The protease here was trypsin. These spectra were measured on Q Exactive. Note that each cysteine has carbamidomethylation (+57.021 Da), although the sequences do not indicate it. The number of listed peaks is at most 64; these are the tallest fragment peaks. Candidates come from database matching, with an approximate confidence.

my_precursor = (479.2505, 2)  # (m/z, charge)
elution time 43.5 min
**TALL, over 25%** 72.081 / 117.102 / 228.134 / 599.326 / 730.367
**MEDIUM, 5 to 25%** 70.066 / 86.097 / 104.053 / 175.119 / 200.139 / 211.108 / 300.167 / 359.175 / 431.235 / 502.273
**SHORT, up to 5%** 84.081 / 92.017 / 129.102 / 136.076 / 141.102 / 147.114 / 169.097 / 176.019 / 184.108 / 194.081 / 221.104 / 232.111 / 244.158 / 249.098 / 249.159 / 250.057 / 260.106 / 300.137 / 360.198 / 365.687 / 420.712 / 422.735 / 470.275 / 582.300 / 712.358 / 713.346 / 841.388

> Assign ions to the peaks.
70.066 → Imm-P
72.081 → Imm-V
104.053 → Imm-M
141.102 → internal-PA-CO
169.097 → internal-PA
175.119 → y1
200.139 → a2
211.108 → b2-NH3
228.134 → b2
232.111 → internal-QM-CO
260.106 → internal-QM
300.137 → internal-MPA
300.167 → y6^2+
359.175 → b3
360.198 → y3
365.687 → y7^2+
431.235 → y4
502.273 → y5
582.300 → y6-NH3
599.326 → y6
713.346 → y7-NH3
730.367 → y7

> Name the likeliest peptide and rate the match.
VQMPAAGQR (0.99)

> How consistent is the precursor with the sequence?
That is an error of +0.3 ppm, since the calculated m/z is 479.2504.

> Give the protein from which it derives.
PvdL (pvdL, Q9I157), residues 3550 to 3558.